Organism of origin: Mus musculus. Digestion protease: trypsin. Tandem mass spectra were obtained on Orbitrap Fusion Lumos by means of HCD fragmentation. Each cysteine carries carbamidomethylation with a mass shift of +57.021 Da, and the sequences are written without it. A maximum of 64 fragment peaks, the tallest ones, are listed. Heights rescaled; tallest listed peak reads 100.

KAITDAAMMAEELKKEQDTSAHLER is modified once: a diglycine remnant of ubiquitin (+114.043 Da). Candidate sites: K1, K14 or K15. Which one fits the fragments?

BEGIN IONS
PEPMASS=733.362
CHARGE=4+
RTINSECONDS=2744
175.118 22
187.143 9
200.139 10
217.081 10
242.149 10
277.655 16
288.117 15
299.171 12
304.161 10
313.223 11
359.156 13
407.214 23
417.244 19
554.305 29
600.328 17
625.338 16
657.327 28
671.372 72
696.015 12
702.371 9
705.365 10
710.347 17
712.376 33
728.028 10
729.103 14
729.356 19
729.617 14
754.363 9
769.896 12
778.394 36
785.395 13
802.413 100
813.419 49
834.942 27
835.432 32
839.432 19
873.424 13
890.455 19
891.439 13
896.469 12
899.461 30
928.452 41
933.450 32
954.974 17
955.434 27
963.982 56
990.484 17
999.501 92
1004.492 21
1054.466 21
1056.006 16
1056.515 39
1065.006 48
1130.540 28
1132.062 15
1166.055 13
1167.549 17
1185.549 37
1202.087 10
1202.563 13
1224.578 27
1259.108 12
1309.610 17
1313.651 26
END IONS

So it is K14: KAITDAAMMAEELK[+114.0429]KEQDTSAHLER. The ion evidence from y11++ at 657.327 and y11 at 1313.651 matches a modified K14 and not a modification on K15. The assignment to K14 agrees with b7 at 671.372, b8 at 802.413 and y15++ at 963.982, while the assignment to K1 does not.

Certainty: 0.98
Assigned peaks: {"b8": 802.413, "y16++": 999.501, "b7": 671.372, "y15++": 963.982, "y7": 813.419, "y17++": 1065.006, "y8": 928.452, "y9": 1056.515, "y10": 1185.549, "y12++": 778.394, "y6": 712.376, "b9": 933.450, "y14++": 899.461, "y4": 554.305, "y18++": 1130.540, "y11++": 657.327, "y13++": 834.942, "y11": 1313.651, "y7++": 407.214, "y1": 175.118, "b10": 1004.492, "prec-NH3++++ 13C": 729.356, "y14-H2O++": 890.455, "y3": 417.244, "b6": 600.328, "y15-H2O++": 954.974, "y17+++": 710.347, "y10-H2O": 1167.549, "y16-H2O++": 990.484, "y22++": 1309.610, "y5": 625.338, "y4++": 277.655, "y17-H2O++": 1056.006, "internal TDA": 288.117, "prec-NH3++++": 729.103, "internal TDAA": 359.156, "y19++": 1166.055, "y22+++": 873.424, "b8-NH3": 785.395, "y12-NH3++": 769.896, "y21++": 1259.108, "b3": 313.223, "internal TD": 217.081, "b2": 200.139, "y2": 304.161}